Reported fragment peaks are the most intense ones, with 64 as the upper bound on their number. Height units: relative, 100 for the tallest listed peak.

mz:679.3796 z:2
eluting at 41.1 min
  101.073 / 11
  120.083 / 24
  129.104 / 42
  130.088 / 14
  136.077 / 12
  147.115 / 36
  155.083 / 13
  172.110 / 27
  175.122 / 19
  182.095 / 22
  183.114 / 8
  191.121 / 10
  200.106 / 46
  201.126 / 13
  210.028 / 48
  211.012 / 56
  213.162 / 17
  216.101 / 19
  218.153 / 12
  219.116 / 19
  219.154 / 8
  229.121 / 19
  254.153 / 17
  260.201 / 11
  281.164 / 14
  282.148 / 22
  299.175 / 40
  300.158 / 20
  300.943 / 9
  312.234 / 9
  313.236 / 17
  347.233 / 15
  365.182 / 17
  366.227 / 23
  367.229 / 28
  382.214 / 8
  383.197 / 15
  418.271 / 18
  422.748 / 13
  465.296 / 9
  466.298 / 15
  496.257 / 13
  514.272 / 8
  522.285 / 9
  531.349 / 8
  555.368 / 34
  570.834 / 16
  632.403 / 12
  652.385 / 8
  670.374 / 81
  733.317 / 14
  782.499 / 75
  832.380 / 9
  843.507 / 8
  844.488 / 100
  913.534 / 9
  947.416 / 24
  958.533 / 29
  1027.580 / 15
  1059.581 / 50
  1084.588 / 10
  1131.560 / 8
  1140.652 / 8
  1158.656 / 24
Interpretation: QAVTNPN[+0.9840]TIASIK
Chance of being right: 98%
Other candidates: none
Modifications: deamidation on N7
Elemental formula: C58H100N16O21
Calculated mass: 1356.7249 Da
Precursor mass error: +14.5 ppm
Share of listed intensity explained: 52%
From protein: Chaperone protein DnaK (dnaK, A0AAW8R8X6)
Position in protein: 56-68
Taxon: Carnobacterium divergens
Neutral mass: 1356.745 Da
Residues the ladder does not order: Q1-A2, P6-N7, T8-I9
Marked peaks:
a(1) 101.073
y(1)-H2O 129.104
y(1)-NH3 130.088
y(1) 147.115
a(2) 172.110
b(2)-H2O 182.095
internal VT-H2O 183.114
b(2) 200.106
internal VT 201.126
internal TN 216.101
y(2) 260.201
b(3)-H2O 281.164
b(3)-NH3 282.148
b(3) 299.175
y(3) 347.233
b(4)-H2O 382.214
b(4)-NH3 383.197
y(4) 418.271
y(8)++ 422.748
b(5)-H2O 496.257
b(5) 514.272
y(6) 632.403
prec-H2O++ 670.374
y(8) 844.488
y(9) 958.533
y(10) 1059.581
y(11)-H2O 1140.652
y(11) 1158.656

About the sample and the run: Recorded for this sample: material: bacterial cells; medium: meat simulation medium; time: exponential growth phase. Enzyme: trypsin. Note that the data were acquired on Q Exactive HF-X with HCD fragmentation.